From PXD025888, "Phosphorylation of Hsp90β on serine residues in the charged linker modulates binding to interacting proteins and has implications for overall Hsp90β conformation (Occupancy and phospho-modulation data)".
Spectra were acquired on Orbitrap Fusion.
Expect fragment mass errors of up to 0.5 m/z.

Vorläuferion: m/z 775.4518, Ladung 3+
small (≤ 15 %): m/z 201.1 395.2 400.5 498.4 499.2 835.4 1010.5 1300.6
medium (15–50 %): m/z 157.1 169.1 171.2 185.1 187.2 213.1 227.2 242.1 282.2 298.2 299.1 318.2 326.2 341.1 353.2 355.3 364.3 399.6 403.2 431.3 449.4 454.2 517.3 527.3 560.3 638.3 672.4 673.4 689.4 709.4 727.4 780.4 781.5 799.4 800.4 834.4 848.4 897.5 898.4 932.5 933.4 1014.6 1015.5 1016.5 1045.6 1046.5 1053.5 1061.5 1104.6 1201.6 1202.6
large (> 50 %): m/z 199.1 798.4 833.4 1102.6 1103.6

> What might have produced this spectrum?
IIPAIATTTAAVVGLVC[Carbamidomethyl]LELYK[Label:13C(6)15N(2)] (99%)

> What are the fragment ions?
- 1102.6: y9
- 199.1: a2
- 833.4: y6
- 1103.6: y9 iso1
- 932.5: y7
- 1201.6: y10
- 227.2: b2
- 834.4: y6 iso1
- 933.4: y7 iso1
- 1202.6: y10 iso1
- 673.4: y5
- 560.3: y4
- 431.3: y3
- 318.2: y2
- 1045.6: y8
- 395.2: b4
- 1300.6: y11